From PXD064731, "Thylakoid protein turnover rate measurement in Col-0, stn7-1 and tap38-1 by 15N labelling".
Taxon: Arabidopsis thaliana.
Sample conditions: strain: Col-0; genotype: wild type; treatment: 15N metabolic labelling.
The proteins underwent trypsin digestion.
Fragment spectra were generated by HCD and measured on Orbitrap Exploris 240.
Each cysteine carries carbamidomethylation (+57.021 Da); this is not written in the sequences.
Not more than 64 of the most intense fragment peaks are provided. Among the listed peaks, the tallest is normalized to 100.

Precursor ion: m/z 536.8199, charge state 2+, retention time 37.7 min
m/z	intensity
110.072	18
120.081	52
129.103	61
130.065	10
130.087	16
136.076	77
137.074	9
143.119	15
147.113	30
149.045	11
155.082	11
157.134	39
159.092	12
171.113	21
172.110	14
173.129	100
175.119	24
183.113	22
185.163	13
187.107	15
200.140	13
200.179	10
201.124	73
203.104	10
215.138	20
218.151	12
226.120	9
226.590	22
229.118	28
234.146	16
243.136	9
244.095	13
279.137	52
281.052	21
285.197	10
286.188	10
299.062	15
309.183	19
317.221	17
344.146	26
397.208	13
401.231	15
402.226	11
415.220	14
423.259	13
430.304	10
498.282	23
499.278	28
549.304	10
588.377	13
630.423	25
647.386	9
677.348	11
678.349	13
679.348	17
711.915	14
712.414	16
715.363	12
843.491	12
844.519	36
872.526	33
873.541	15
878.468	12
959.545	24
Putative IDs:
#1 LDDVTVIVAK | 0.99
Modifications: none
Formula: C48H85N11O16
Theoretical neutral mass: 1071.6176 Da
Explained intensity: 28%
Backbone bonds with an ion: 8 of 9
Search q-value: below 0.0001
Measured neutral mass: 1071.625 Da
Annotated peaks: 147.113 is y1 +K, 218.151 is y2 +A, 317.221 is y3 +V, 430.304 is y4 +I, 630.423 is y6 +TV, 844.519 is y8 +DV, 959.545 is y9 +D, 229.118 is b2 +LD, 344.146 is b3 +D, 129.103 is y1-18, 130.087 is y1-17, 200.140 is y2-18, 201.124 is a2, 415.220 is internal DVTV